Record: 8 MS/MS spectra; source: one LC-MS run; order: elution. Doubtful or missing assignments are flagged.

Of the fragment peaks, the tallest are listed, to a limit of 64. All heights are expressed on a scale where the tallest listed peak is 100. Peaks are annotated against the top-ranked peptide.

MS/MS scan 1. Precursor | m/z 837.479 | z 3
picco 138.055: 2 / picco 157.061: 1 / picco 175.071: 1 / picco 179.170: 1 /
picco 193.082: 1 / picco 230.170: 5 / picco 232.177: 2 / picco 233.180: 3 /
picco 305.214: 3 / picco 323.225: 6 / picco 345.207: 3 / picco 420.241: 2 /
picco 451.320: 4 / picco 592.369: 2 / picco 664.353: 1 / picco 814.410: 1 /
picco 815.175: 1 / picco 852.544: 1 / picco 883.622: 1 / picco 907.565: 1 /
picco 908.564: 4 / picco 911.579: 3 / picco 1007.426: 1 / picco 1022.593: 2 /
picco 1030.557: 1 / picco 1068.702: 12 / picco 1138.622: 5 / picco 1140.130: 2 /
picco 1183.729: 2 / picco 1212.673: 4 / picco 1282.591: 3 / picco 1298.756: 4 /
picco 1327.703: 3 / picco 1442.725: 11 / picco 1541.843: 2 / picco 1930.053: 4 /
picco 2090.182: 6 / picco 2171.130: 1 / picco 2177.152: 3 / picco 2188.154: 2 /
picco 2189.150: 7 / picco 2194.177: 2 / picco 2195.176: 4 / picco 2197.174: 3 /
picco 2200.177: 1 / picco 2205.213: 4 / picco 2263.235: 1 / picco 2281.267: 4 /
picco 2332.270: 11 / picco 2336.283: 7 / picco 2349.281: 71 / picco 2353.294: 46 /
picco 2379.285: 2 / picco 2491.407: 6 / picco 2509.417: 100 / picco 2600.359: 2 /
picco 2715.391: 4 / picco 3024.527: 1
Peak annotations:
mz,ion
451.320,y1+
883.622,y2+
1068.702,y4+
1183.729,y5+
592.369,y5++
1298.756,y6+
420.241,b1+
852.544,b2+
1212.673,b6+
1327.703,b7+
664.353,b7++
1442.725,b8+
814.410,b10++
1030.557,b11++
305.214,tag ion
Sequence: (+304.21)-DK(+304.21)TSGDN(+0.98)DGQK(+304.21)K(+304.21), probability 0.90
Residues the ladder does not order: T3-D6, G9-Q10

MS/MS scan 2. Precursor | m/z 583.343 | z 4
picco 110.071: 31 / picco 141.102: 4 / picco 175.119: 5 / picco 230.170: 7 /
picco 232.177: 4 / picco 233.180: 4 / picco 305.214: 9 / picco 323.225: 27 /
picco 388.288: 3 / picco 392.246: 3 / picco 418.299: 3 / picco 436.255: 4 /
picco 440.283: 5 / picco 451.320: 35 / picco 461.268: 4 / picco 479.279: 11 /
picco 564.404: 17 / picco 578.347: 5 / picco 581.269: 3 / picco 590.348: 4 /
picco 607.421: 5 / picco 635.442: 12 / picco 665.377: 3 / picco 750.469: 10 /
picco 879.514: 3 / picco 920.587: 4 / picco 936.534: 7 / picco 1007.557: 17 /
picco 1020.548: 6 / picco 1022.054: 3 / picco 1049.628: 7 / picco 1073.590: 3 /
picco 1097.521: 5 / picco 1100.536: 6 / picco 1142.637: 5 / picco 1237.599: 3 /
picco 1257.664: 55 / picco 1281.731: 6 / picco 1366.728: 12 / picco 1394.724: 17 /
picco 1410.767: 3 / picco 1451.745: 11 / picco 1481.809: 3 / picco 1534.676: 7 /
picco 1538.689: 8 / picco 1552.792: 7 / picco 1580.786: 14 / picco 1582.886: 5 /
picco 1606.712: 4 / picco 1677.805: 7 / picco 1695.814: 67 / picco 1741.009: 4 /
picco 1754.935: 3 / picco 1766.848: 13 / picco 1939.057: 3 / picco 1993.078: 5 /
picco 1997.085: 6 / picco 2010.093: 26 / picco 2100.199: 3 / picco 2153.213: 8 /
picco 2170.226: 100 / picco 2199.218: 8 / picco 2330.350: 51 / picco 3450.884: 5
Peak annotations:
mz,ion
175.119,y1+
607.421,y2+
920.587,y5+
1049.628,y6+
1741.009,y10+
418.299,b1+
590.348,b3+
1281.731,b7+
1410.767,b8+
1481.809,b9+
2330.350,parent+
305.214,tag ion
Sequence: (+304.21)-IGN(+0.98)SK(+304.21)GDEALEK(+304.21)R, probability 0.85
Residues the ladder does not order: G2-N3, S4-D7, L10-E11

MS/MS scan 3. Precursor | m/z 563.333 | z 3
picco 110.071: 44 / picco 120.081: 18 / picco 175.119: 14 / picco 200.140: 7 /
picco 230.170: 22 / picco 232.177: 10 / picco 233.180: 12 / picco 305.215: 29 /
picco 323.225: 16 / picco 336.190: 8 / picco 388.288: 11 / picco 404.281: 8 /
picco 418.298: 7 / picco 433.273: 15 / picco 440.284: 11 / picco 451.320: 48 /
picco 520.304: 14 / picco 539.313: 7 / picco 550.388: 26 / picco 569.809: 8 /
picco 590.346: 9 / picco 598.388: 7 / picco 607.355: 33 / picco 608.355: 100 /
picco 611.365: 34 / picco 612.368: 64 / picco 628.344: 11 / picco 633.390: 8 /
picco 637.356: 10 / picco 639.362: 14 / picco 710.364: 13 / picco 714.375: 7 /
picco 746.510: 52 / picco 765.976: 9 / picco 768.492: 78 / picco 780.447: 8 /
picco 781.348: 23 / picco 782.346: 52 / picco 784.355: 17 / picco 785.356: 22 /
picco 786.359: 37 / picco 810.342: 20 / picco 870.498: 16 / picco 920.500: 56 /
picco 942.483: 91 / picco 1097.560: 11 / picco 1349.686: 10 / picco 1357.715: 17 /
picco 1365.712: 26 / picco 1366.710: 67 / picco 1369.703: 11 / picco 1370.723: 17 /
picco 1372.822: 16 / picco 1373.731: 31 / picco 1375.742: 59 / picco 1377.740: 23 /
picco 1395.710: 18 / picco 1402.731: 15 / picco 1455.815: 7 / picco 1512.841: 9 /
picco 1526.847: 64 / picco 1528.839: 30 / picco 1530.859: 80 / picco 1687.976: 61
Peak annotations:
mz,ion
451.320,y1+
550.388,y2+
746.510,y4+
433.273,b1+
520.304,b2+
633.390,b3+
942.483,b6+
1687.976,parent+
305.215,tag ion
Sequence: (+304.21)-QSLTADPVVK(+304.21) + a sodium ion in place of a proton (+21.982 Da) (site open), probability 0.40

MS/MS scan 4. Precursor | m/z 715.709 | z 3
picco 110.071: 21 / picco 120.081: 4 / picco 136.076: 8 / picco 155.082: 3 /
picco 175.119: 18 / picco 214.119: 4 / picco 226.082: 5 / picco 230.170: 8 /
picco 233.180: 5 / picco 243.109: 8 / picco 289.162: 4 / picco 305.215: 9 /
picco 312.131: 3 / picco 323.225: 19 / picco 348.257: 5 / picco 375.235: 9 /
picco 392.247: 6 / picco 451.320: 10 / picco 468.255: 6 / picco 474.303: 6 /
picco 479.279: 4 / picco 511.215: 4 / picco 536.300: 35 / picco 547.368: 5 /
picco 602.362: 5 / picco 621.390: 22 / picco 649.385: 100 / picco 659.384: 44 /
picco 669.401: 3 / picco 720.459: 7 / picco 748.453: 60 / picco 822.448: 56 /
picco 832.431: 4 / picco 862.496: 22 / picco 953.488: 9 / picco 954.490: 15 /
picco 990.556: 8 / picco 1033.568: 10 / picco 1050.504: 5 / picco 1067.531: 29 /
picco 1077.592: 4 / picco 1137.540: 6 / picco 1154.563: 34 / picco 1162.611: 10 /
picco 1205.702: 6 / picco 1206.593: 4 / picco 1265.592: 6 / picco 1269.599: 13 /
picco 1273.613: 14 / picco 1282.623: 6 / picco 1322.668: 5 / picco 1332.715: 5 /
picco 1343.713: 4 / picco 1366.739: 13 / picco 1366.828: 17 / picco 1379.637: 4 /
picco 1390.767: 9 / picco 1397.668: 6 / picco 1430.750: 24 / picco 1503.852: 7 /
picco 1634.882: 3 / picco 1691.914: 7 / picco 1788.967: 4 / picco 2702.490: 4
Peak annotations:
mz,ion
175.119,y1+
375.235,y3+
474.303,y4+
602.362,y5+
659.384,y6+
822.448,y7+
953.488,y8+
1067.531,y9+
1154.563,y10+
1282.623,y11+
392.247,b1+
479.279,b2+
536.300,b3+
649.385,b4+
748.453,b5+
862.496,b6+
990.556,b7+
1077.592,b8+
1322.668,b10+
1050.504,y9-NH3+
1137.540,y10-NH3+
1265.592,y11-NH3+
1379.637,y12-NH3+
621.390,a4+
720.459,a5+
214.119,internal VN
243.109,internal NQ
136.076,imm. Y
305.215,tag ion
954.490,y8+ iso1
Sequence: (+304.21)-SSGLVNQSNMYGQVTVR as its M+1 isotope, probability 0.99
Residues the ladder does not order: T15-V16

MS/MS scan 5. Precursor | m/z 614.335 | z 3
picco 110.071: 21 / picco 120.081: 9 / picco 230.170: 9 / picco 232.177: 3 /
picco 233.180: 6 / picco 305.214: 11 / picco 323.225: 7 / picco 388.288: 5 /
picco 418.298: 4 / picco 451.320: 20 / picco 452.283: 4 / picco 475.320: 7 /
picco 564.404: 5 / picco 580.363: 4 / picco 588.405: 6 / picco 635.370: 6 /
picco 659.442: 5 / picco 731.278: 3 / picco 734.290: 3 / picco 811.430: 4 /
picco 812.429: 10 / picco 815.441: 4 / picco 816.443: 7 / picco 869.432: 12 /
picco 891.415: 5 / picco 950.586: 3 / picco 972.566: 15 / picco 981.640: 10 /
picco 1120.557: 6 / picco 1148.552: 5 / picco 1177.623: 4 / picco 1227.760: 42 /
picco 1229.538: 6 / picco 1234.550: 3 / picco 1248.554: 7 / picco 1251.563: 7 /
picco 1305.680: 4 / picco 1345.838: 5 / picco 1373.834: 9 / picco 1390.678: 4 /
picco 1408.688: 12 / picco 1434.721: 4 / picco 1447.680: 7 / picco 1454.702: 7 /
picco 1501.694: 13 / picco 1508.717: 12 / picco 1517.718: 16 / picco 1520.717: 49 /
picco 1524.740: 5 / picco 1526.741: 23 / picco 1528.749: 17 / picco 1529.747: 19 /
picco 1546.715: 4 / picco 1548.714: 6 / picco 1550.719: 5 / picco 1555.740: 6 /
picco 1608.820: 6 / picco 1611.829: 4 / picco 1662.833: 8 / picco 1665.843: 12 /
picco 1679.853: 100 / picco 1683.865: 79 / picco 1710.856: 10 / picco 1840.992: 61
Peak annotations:
mz,ion
451.320,y1+
580.363,y2+
950.586,y6+
452.283,b1+
891.415,b5+
1148.552,b8+
1390.678,b10+
1120.557,a8+
1840.992,parent+
120.081,imm. F
305.214,tag ion
Sequence: (+304.21)-FNTSDVSAIEK(+304.21), carrying a sodium ion in place of a proton (+21.982 Da) at an undetermined site, probability 0.40

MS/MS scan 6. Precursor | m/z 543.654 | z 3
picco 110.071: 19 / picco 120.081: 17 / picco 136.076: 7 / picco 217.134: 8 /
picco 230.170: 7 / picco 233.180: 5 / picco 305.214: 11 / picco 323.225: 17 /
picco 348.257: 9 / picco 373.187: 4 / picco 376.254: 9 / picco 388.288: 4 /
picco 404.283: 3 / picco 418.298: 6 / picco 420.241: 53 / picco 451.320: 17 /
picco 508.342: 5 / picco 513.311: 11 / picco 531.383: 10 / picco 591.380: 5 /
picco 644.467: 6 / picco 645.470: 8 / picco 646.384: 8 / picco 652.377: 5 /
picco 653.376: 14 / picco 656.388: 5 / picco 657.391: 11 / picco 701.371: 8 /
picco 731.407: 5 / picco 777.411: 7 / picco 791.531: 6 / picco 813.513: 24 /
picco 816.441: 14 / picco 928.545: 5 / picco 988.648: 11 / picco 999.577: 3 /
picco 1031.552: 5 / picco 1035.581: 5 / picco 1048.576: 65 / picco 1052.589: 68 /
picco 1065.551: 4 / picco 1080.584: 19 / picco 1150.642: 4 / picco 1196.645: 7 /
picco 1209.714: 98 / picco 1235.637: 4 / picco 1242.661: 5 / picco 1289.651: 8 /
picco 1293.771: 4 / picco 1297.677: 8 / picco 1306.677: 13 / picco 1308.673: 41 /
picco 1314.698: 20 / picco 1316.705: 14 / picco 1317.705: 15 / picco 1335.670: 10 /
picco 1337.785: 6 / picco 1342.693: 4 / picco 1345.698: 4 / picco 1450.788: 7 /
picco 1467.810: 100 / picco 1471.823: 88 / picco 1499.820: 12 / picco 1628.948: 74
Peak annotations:
mz,ion
451.320,y1+
791.531,y4+
928.545,y5+
999.577,y6+
1209.714,y8+
420.241,b1+
1065.551,b7+
1628.948,parent+
305.214,tag ion
Sequence: (+304.21)-DPLADLNIK(+304.21) with a sodium ion in place of a proton (+21.982 Da) (unlocalised), probability 0.90

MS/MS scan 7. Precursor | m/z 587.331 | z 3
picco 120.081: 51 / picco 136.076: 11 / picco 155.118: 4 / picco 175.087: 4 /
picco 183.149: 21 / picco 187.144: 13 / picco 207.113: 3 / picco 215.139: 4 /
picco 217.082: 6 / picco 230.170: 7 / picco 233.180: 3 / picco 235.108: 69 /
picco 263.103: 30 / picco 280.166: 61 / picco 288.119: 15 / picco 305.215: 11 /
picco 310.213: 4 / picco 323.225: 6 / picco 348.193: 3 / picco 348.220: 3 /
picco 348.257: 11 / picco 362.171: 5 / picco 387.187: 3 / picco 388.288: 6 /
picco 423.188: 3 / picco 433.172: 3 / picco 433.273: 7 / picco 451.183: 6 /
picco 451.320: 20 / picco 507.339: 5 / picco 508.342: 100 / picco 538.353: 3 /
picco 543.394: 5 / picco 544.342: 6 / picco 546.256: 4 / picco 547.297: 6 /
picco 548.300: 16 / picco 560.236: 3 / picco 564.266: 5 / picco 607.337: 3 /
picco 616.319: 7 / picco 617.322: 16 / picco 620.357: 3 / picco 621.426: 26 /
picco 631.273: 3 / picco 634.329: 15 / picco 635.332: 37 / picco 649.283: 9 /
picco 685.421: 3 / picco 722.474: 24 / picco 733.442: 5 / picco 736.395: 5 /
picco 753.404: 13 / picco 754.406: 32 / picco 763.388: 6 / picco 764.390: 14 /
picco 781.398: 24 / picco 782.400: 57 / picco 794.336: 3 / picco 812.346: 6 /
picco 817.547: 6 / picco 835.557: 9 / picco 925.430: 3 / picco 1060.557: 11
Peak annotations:
mz,ion
451.320,y1+
508.342,y2+
621.426,y3+
722.474,y4+
835.557,y5+
263.103,b2+
362.171,b3+
649.283,b6+
812.346,b7+
925.430,b8+
817.547,y5-H2O+
560.236,b5-H2O+
631.273,b6-H2O+
794.336,b7-H2O+
235.108,a2+
187.144,internal LT-CO
215.139,internal LT
217.082,internal SE
288.119,internal SEA
348.193,internal AYL
387.187,internal VSEA
451.183,internal SEAY
120.081,imm. F
136.076,imm. Y
305.215,tag ion
Sequence: DFVSEAYLLTLGK(+304.21), probability 0.70; DFVSEAYLITLGK(+304.21), probability 0.25

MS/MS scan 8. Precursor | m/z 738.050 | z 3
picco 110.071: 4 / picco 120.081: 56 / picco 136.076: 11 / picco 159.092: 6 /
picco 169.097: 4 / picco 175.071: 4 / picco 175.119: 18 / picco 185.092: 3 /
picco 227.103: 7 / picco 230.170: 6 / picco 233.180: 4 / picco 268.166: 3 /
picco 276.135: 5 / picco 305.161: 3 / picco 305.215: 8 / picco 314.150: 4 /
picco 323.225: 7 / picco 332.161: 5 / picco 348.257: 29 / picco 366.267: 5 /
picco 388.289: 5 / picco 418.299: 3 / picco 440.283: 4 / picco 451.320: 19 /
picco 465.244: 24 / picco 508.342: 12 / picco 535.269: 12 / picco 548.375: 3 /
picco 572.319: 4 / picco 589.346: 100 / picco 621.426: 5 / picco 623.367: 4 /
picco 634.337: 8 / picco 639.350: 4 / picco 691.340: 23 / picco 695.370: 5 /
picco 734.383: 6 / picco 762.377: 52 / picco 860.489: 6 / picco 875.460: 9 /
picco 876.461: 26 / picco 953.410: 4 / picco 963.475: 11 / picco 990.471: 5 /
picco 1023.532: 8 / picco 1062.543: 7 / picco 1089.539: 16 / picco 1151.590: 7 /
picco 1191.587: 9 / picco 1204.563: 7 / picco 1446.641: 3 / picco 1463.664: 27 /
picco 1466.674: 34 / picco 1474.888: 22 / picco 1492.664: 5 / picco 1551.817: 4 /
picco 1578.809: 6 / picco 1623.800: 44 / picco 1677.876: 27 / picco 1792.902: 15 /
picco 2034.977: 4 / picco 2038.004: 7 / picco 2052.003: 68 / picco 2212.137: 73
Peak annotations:
mz,ion
175.119,y1+
589.346,y5+
1578.809,y14+
1677.876,y15+
1792.902,y16+
535.269,b2+
634.337,b3+
1623.800,b12+
305.161,y2-NH3+
572.319,y5-NH3+
2212.137,parent+
268.166,internal PAV
120.081,imm. F
305.215,tag ion
Sequence: (+304.21)-DDVPFFGPPLPDPAVFR + a sodium ion in place of a proton (+21.982 Da) (site open), probability 0.30

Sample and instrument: Sample from Rattus norvegicus. Recorded for this sample: material: hippocampus; time: aged (70 weeks old at start); tmt mix: ethanol gavage and water gavage rats; fraction: 3. Digestion: trypsin. Data were collected on Q Exactive HF.